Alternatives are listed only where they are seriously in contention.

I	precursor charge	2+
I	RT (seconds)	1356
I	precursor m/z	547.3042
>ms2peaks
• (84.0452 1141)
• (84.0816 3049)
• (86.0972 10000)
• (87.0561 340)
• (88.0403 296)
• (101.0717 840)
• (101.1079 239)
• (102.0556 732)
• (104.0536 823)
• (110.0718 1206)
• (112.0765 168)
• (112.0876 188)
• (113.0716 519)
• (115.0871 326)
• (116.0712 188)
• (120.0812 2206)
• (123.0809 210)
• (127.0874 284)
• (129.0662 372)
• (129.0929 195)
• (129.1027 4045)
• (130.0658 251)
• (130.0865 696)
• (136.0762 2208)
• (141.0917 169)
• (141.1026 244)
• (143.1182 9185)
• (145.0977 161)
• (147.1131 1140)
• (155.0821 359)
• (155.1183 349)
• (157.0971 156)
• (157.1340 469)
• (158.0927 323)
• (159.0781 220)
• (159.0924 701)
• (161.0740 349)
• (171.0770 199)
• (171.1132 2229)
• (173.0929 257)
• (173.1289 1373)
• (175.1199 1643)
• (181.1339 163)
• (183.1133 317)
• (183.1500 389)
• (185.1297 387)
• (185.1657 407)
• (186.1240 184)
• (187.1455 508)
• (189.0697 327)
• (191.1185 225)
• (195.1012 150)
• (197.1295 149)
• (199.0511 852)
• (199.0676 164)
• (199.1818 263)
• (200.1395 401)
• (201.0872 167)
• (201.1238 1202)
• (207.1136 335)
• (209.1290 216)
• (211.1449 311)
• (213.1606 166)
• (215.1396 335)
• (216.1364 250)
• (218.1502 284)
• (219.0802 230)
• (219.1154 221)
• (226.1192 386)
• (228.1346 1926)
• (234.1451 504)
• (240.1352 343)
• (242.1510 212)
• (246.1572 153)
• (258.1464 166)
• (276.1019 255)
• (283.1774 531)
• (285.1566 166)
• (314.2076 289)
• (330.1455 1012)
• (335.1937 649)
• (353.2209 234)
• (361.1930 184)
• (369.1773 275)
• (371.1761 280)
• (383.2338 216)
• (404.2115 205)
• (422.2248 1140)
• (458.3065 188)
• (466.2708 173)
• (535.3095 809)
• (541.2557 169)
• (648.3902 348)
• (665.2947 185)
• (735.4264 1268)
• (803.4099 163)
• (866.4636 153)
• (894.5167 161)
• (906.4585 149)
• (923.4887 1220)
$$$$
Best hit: GIGMSILSTSK [0.99]
Formula: C46H84N12O16S
Mass error: +8.2 ppm
Intensity explained: 62%
Cleavages seen: 9 of 10
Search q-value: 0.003
Protein: Small ribosomal subunit protein uS8 (rpsH, A0A0K2G9M0)
Protein's organism: Nitrospira moscoviensis
Termini: one end was not made by the enzyme
Peak labels: 84.0816 -> Imm-K-NH3 | 86.0972 -> Imm-L/I | 101.1079 -> Imm-K | 104.0536 -> Imm-M | 129.1027 -> y1-H2O | 130.0865 -> y1-NH3 | 143.1182 -> a2 | 147.1131 -> y1 | 161.0740 -> int GM-CO | 171.1132 -> b2 | 173.1289 -> int SI-CO | 183.1133 -> int SI-H2O | 189.0697 -> int GM | 200.1395 -> a3 | 201.1238 -> int SI | 216.1364 -> y2-H2O | 219.0802 -> int MS | 228.1346 -> b3 | 234.1451 -> y2 | 276.1019 -> int GMS | 314.2076 -> int SIL | 335.1937 -> y3 | 404.2115 -> y4-H2O | 422.2248 -> y4 | 535.3095 -> y5 | 648.3902 -> y6 | 735.4264 -> y7 | 866.4636 -> y8 | 906.4585 -> y9-NH3 | 923.4887 -> y9

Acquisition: Sample origin: Nitrospira moscoviensis. Sample conditions: strain: M-1; genome: NZ_CP011801.1; material: cells; medium: NOB mineral salts medium with nitrite; setting: membrane bioreactor, steady state; extract: membrane protein fraction (DDM solubilised). Protein digestion was performed with trypsin. Instrument | Q Exactive.